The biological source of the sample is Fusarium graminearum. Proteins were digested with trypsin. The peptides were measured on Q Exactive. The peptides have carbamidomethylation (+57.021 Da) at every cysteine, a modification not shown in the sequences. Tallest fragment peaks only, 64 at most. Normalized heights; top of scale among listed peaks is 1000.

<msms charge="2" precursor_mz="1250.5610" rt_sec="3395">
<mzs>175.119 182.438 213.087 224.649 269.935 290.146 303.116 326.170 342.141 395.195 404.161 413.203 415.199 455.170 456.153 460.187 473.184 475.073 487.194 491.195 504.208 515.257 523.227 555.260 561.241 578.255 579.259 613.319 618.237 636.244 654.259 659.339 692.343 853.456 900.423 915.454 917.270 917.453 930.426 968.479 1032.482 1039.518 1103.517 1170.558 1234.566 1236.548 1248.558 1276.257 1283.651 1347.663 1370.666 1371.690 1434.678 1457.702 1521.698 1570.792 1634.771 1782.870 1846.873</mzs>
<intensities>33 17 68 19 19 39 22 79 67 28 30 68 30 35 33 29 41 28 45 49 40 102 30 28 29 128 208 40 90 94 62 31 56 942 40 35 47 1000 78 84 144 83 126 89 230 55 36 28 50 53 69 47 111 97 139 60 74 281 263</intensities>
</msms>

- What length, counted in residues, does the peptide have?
  24 residues.

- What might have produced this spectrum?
  YSTGGGMPDLSSLMADPQIGEM(+15.99)AR
Confidence in the match: 0.99
Runners-up: none

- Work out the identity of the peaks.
  175.12 [y1+]; 579.26 [y5+]; 692.34 [y6+]; 917.45 [y8+]; 1032.48 [y9+]; 1103.52 [y10+]; 1234.57 [y11+]; 1434.68 [y13+]; 1521.70 [y14+]; 1846.87 [y17+]; 654.26 [b7+]; 515.26 [y5-CH4SO+]; 561.24 [y5-H2O+]; 853.46 [y8-CH4SO+]; 900.42 [y8-NH3+]; 968.48 [y9-CH4SO+]; 1039.52 [y10-CH4SO+]; 1170.56 [y11-CH4SO+]; 1283.65 [y12-CH4SO+]; 1457.70 [y14-CH4SO+]; 1570.79 [y15-CH4SO+]; 1782.87 [y17-CH4SO+]; 636.24 [b7-H2O+]; 1248.56 [b13-H2O+]; 213.09 [internal-PD]; 303.12 [internal-GGGM]; 326.17 [internal-PDL]; 413.20 [internal-PDLS]; 613.32 [internal-PDLSSL]

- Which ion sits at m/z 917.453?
  m/z 917.453: y8+, the last 8 residues (PQIGEMAR), charge 1+.

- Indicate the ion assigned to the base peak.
  The identity of the m/z 917.453 peak is y8+: the last 8 residues (PQIGEMAR), charge 1+.